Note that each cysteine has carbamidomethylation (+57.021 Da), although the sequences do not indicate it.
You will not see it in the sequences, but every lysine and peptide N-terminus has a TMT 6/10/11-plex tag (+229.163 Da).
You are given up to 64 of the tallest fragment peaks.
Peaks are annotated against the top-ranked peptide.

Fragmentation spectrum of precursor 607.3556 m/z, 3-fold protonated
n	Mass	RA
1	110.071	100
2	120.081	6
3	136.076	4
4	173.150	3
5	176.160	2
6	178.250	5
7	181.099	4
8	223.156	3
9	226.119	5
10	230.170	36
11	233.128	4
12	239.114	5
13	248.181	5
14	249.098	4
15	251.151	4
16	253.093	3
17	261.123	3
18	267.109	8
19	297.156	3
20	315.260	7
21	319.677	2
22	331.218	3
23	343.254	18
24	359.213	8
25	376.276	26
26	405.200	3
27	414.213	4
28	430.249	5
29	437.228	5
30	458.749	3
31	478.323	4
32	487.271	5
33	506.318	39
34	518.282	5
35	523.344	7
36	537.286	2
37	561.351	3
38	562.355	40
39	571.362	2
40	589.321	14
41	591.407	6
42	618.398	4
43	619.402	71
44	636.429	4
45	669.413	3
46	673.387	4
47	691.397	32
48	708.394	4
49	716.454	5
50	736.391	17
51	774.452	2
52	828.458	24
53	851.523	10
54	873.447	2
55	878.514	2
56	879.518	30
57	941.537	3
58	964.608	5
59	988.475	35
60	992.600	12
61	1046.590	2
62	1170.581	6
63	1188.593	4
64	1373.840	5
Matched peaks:
376.276	y1
562.355	y2
691.397	y3
828.458	y4
941.537	y5
343.254	b1
506.318	b2
619.402	b3
716.454	b4
879.518	b5
992.600	b6
673.387	y3-H2O
315.260	a1
478.323	a2
591.407	a3
851.523	a5
964.608	a6
223.156	LH-CO internal
233.128	PY-CO internal
239.114	HE-CO internal
249.098	HE-H2O internal
251.151	LH internal
261.123	PY internal
267.109	HE internal
414.213	YLH internal
110.071	immonium H
136.076	immonium Y
230.170	intact tag
Sequence: IYLPYLHEWK (99%)
PTMs: only the fixed ones
Theoretical neutral mass: 1819.0438 Da
Precursor error: +0.6 ppm
Explained intensity: 73%
Taxon: Homo sapiens
Order not fixed by the main ion series: none

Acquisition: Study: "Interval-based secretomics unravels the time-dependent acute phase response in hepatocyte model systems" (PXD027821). The sample was sourced from Homo sapiens. The study measures time-resolved protein secretion of the hepatocyte cell lines HepG2 and HepaRG after acute-phase stimulation with IL1b or IL6, using short serum-free collection windows over several days. It also tests ADAM and matrix metalloprotease inhibitors, such as TAPI-0, for their effect on cell surface shedding. Samples were multiplexed with TMT labels. The peptides result from digestion with trypsin. The instrument used was Q Exactive.